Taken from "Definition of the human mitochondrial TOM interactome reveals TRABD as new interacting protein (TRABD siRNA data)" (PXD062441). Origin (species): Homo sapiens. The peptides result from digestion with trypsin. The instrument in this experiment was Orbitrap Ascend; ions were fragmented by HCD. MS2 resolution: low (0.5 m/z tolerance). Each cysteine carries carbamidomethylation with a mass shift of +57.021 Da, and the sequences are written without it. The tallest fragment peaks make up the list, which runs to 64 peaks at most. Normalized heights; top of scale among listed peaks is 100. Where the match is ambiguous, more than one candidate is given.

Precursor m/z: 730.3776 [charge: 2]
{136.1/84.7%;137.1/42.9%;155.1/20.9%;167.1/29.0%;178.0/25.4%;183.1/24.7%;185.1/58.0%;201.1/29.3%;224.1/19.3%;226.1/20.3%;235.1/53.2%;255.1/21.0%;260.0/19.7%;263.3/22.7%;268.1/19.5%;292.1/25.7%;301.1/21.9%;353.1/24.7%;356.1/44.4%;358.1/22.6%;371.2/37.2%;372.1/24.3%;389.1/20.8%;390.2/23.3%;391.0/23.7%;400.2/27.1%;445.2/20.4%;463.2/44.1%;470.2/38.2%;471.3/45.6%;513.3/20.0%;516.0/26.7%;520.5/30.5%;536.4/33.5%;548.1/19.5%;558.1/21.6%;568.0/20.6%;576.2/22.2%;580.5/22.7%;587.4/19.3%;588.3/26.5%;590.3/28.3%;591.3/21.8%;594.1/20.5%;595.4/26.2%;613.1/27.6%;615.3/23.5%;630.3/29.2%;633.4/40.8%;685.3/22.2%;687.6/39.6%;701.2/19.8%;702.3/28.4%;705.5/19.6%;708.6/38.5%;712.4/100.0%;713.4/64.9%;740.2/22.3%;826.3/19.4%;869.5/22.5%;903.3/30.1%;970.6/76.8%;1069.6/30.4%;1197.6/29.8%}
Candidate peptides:
1. VYQVTEQQISEK[Label:13C(6)15N(2)] [confident]
Monoisotopic mass: 1458.7446 Da
Intensity explained: 24%
Bonds covered: 7 of 11
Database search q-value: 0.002
Source protein: Transport and Golgi organization protein 1 homolog (MIA3, Q5JRA6)
Species: Homo sapiens
Peaks accounted for:
{136.1/84.7% = immonium Y;137.1/42.9% = unknown;155.1/20.9% = y1;167.1/29.0% = unknown;178.0/25.4% = unknown;183.1/24.7% = unknown;185.1/58.0% = unknown;201.1/29.3% = unknown;224.1/19.3% = unknown;226.1/20.3% = unknown;235.1/53.2% = a2;255.1/21.0% = unknown;260.0/19.7% = unknown;263.3/22.7% = b2;268.1/19.5% = unknown;292.1/25.7% = unknown;301.1/21.9% = unknown;353.1/24.7% = unknown;356.1/44.4% = unknown;358.1/22.6% = unknown;371.2/37.2% = y3;372.1/24.3% = unknown;389.1/20.8% = unknown;390.2/23.3% = unknown;391.0/23.7% = b3;400.2/27.1% = unknown;445.2/20.4% = unknown;463.2/44.1% = unknown;470.2/38.2% = unknown;471.3/45.6% = unknown;513.3/20.0% = unknown;516.0/26.7% = unknown;520.5/30.5% = unknown;536.4/33.5% = unknown;548.1/19.5% = unknown;558.1/21.6% = unknown;568.0/20.6% = unknown;576.2/22.2% = unknown;580.5/22.7% = unknown;587.4/19.3% = unknown;588.3/26.5% = unknown;590.3/28.3% = unknown;591.3/21.8% = unknown;594.1/20.5% = unknown;595.4/26.2% = y5-NH3;613.1/27.6% = unknown;615.3/23.5% = unknown;630.3/29.2% = unknown;633.4/40.8% = unknown;685.3/22.2% = unknown;687.6/39.6% = unknown;701.2/19.8% = unknown;702.3/28.4% = b6-H2O;705.5/19.6% = unknown;708.6/38.5% = unknown;712.4/100.0% = unknown;713.4/64.9% = unknown;740.2/22.3% = y6;826.3/19.4% = unknown;869.5/22.5% = y7;903.3/30.1% = unknown;970.6/76.8% = y8;1069.6/30.4% = y9;1197.6/29.8% = y10}